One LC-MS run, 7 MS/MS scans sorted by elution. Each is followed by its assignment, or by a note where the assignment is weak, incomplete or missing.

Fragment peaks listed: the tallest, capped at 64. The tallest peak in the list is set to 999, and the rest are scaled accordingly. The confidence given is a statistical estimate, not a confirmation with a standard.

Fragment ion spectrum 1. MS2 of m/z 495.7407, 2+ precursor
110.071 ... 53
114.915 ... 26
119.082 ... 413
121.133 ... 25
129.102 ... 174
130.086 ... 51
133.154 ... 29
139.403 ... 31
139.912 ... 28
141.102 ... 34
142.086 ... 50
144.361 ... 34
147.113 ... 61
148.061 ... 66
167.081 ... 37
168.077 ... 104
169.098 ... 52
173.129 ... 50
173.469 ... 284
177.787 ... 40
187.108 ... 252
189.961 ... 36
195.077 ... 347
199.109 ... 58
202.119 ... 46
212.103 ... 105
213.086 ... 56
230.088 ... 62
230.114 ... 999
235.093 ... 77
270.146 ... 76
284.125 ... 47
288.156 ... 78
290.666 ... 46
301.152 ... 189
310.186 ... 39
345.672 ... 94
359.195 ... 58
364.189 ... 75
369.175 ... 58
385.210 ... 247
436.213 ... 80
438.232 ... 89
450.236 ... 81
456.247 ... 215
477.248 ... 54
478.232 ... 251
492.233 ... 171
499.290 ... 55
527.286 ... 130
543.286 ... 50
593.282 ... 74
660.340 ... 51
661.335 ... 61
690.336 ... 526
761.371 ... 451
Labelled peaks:
- 148.06: y1 +E
- 235.09: y2 +S
- 492.23: y4 +K[Carboxymethyl]A
- 593.28: y5 +T
- 690.34: y6 +P
- 345.67: y6++
- 761.37: y7 +A
- 230.11: b2 +TQ
- 301.15: b3 +A
- 436.21: y8-H2O++
- 212.10: b2-H2O
- 213.09: b2-NH3
- 284.13: b3-NH3
- 202.12: a2
- 141.10: int AP-CO
- 169.10: int AP
- 199.11: int PT
- 270.15: int APT
- 288.16: int TK[Carboxymethyl]
- 359.20: int TK[Carboxymethyl]A
- 385.21: int PTK[Carboxymethyl]
- 456.25: int APTK[Carboxymethyl]
Top hit: TQAPTK[Carboxymethyl]ASE
Confidence: likely, 75%
Neutral mass: 989.467 Da

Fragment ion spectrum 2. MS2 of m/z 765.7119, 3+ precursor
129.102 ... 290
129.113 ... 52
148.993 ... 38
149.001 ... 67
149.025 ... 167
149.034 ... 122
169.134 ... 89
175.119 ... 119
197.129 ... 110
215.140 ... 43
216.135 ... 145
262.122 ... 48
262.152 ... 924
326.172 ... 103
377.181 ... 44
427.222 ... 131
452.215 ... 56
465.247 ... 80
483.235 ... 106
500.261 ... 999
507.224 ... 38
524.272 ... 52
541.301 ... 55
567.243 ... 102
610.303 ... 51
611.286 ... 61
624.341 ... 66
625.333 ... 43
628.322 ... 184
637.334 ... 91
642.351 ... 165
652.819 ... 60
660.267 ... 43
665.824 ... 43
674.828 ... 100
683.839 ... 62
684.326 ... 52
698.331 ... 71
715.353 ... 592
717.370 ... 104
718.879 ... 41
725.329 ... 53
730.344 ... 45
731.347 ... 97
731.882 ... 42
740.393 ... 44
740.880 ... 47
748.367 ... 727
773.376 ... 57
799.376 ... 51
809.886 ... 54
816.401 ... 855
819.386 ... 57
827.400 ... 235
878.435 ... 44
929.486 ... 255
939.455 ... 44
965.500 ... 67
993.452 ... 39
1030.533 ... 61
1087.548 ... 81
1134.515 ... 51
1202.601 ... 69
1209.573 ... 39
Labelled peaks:
- 175.12: y1 +R
- 500.26: y4 +PNN
- 628.32: y5 +Q
- 715.35: y6 +S
- 816.40: y7 +T
- 929.49: y8 +L
- 465.25: y8++
- 1030.53: y9 +T
- 1087.55: y10 +G
- 665.82: y12++ +QN[Deamidated]
- 730.34: y13++ +E
- 827.40: y15++ +PP
- 216.14: b2 +SK
- 541.30: b5 +PVE
- 642.35: b6 +T
- 965.50: b9 +PPE
- 683.84: b13++
- 483.24: y4-NH3
- 698.33: y6-NH3
- 799.38: y7-NH3
- 524.27: b5-NH3
- 262.15: b5-H2O++
- 624.34: b6-H2O
- 674.83: b13-H2O++
- 169.13: int PV-CO
- 197.13: int PV
- 215.14: int TL
- 326.17: int PVE
- 427.22: int PVET
- 452.22: int PPEQ
- 567.24: int PPEQN[Deamidated]
- 129.11: imm. R
Top hit: SKPVETPPEQN[Deamidated]GTLTSQPNNR
Confidence: near certain, 98%
Chemical formula: C95H155N29O37 | Neutral mass: 2294.114 Da | Order not fixed by the main ion series: S1-K2, P3-E5, Q10-N11, P18-N20

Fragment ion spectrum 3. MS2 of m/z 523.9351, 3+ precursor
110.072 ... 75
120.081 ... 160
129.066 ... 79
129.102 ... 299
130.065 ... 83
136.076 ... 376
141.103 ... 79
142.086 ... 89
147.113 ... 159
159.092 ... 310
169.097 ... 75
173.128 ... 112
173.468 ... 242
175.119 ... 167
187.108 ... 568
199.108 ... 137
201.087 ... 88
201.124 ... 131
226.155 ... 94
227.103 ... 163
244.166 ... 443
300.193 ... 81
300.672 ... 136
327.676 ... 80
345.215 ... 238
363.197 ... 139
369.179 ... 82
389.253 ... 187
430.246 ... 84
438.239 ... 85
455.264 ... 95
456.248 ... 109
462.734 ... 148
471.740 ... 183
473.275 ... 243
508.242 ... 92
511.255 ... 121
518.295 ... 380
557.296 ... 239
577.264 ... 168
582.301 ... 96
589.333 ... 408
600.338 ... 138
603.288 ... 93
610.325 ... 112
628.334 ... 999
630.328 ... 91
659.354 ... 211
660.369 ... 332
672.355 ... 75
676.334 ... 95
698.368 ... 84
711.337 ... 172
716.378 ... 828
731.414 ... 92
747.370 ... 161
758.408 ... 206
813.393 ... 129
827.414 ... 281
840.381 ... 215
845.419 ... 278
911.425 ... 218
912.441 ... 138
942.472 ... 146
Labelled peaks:
- 147.11: y1 +K
- 244.17: y2 +P
- 345.22: y3 +T
- 473.28: y4 +Q
- 659.35: y5 +W
- 716.38: y6 +G
- 845.42: y7 +E
- 942.47: y8 +P
- 471.74: y8++
- 129.07: b2 +AG
- 557.30: b5 +LK[Carboxymethyl]E
- 628.33: b6 +A
- 363.20: b7++ +P
- 129.10: y1-H2O
- 226.16: y2-H2O
- 455.26: y4-H2O
- 456.25: y4-NH3
- 698.37: y6-H2O
- 827.41: y7-H2O
- 462.73: y8-H2O++
- 610.33: b6-H2O
- 600.34: a6
- 141.10: int AP-CO
- 169.10: int AP
- 199.11: int TP
- 201.09: int EA
- 227.10: int PE
- 300.19: int LK[Carboxymethyl]
- 159.09: imm. W
Top hit: AGLK[Carboxymethyl]EAPEGWQTPK
Confidence: likely, 70%
Neutral mass: 1568.783 Da

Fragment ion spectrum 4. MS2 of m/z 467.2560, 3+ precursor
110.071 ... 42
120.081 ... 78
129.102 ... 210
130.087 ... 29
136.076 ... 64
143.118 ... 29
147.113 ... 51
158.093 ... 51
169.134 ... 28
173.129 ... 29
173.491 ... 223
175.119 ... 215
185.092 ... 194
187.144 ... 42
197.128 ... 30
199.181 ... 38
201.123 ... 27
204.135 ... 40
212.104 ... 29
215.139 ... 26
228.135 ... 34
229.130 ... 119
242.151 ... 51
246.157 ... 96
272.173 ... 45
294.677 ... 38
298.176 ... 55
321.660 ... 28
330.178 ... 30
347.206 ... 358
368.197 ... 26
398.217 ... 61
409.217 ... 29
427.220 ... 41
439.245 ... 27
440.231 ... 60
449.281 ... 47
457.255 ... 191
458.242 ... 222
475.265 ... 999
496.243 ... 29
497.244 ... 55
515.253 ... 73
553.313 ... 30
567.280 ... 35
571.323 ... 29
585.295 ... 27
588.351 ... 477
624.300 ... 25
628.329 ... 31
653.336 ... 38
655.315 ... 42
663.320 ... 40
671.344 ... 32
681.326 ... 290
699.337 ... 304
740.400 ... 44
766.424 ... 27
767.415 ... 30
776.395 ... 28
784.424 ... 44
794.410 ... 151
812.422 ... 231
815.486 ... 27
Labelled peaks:
- 175.12: y1 +R
- 475.27: y4 +VNS
- 588.35: y5 +L
- 294.68: y5++
- 815.49: y7 +NI
- 585.30: b5
- 699.34: b6 +N
- 812.42: b7 +I
- 158.09: y1-NH3
- 457.26: y4-H2O
- 458.24: y4-NH3
- 229.13: y4-H2O++
- 571.32: y5-NH3
- 567.28: b5-H2O
- 681.33: b6-H2O
- 794.41: b7-H2O
- 671.34: a6
- 784.42: a7
- 185.09: int PS
- 228.14: int NI
Top hit: DVK[Carboxymethyl]PSNILVNSR
Confidence: long shot, 35%
Neutral mass: 1398.746 Da

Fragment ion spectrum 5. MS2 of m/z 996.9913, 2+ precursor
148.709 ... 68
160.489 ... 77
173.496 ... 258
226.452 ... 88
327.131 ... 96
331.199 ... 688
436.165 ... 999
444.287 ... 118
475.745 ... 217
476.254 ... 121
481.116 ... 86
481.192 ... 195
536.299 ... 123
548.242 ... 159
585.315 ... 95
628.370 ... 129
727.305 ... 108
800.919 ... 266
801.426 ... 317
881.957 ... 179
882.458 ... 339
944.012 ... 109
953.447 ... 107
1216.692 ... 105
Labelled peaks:
- 331.20: y3 +PSK
- 444.29: y4 +L
- 628.37: y6 +PS
- 881.96: y16++
- 327.13: b3 +NDP
- 548.24: int PFTSD
- 882.46: y16++ isotope
Top hit: NDPFTSDPFTKNPSLPSK with an M+1 precursor
Confidence: very likely, 90%
Chemical formula: C89H134N22O30 | Neutral mass: 1991.968 Da (M+1 peak) | Order not fixed by the main ion series: N1-D2, F4-N12, P13-S14, P16-K18

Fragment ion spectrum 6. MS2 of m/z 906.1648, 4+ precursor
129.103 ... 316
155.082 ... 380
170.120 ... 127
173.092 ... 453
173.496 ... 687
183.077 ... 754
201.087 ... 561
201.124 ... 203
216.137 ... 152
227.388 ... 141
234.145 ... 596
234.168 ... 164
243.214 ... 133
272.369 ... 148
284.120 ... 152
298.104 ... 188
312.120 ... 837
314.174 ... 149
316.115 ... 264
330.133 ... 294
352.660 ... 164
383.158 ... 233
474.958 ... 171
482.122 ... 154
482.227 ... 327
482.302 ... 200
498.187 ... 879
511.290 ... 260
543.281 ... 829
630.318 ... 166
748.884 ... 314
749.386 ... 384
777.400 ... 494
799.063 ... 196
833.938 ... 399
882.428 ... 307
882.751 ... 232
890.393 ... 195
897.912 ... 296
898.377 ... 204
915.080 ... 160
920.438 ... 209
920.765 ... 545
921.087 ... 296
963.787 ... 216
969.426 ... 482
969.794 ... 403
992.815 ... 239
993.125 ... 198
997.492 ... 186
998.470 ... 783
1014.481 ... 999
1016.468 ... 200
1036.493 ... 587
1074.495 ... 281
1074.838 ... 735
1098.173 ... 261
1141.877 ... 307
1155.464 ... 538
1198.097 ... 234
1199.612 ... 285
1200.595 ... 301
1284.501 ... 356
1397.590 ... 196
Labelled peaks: no assignments
Top hit: none found
Neutral mass: 3620.630 Da

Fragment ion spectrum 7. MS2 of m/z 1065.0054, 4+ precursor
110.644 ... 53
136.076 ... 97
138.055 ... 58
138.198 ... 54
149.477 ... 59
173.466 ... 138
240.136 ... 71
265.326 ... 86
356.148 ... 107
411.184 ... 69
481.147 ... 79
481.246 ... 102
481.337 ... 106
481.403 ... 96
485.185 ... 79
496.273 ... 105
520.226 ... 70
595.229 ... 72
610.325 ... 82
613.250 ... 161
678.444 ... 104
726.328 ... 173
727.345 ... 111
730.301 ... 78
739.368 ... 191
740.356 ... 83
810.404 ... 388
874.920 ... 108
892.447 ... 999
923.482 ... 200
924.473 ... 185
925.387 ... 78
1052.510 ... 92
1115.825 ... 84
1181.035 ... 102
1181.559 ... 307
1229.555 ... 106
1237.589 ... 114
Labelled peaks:
- 496.27: y4
- 610.33: y5 +N
- 739.37: y6 +E
- 810.40: y7 +A
- 923.48: y8 +L
- 892.45: y16++
- 1052.51: b11
- 1181.56: b12 +E
- 874.92: b18++
- 1181.04: b23++
- 1237.59: b24++ +L
- 240.14: b2-NH3
- 356.15: int PEE
- 613.25: int PEEEQ
- 136.08: imm. Y
Top hit: KQPPGSEEAAGEPVQN[Deamidated]GAPEEEQLPPESSYSLLAENSYVK
Confidence: very likely, 85%
Chemical formula: C184H282N46O70 | Neutral mass: 4255.992 Da | Order not fixed by the main ion series: K1-G11, P13-A18, P19-Q23, P25-L32, S37-K40

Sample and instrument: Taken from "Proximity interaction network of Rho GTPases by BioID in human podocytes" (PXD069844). Taxon: Homo sapiens. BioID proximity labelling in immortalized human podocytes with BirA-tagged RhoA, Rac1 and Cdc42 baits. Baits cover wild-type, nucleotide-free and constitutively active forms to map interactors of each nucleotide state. Sample conditions: material: immortalized podocytes, streptavidin pulldown; treatment: BioID bait Cdc42; genotype: wild type. The proteins underwent trypsin digestion. MS used: Orbitrap Fusion.